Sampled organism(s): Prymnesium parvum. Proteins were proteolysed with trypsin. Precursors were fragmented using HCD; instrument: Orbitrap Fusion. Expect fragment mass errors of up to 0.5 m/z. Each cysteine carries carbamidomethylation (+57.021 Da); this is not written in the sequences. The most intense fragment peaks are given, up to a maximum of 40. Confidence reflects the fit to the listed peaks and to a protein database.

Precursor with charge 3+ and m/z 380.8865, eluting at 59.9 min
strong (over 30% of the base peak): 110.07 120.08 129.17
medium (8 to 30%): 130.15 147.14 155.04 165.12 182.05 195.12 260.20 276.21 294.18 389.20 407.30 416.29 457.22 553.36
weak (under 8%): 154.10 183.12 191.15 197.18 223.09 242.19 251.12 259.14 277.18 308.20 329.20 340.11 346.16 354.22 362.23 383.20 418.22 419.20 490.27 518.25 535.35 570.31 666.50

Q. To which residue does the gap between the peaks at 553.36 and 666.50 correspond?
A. For a gap of 113.14, the match is leucine or isoleucine (L/I), with residue mass 113.08.

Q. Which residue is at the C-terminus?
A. K = lysine.

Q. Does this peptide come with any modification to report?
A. None to report.

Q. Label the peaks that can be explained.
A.
147.14	y1 +K
260.20	y2 +L
416.29	y4 +GV
553.36	y5 +H
666.50	y6 +L
129.17	y1-H2O
242.19	y2-H2O
182.05	b2-H2O
329.20	b3-H2O
457.22	b4-H2O
570.31	b5-H2O
354.22	b6-H2O(2+)
110.07	imm(H)
120.08	imm(F)

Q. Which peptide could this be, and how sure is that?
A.
1) QAFQLHGVLK (confidence 99%)

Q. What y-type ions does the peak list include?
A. y1, y2, y4, y5 and y6.

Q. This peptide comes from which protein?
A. Assimilatory sulfite reductase (ferredoxin) (AB1Y20_008650, A0AB34IV53), residues 178 to 187.

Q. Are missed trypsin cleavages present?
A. No.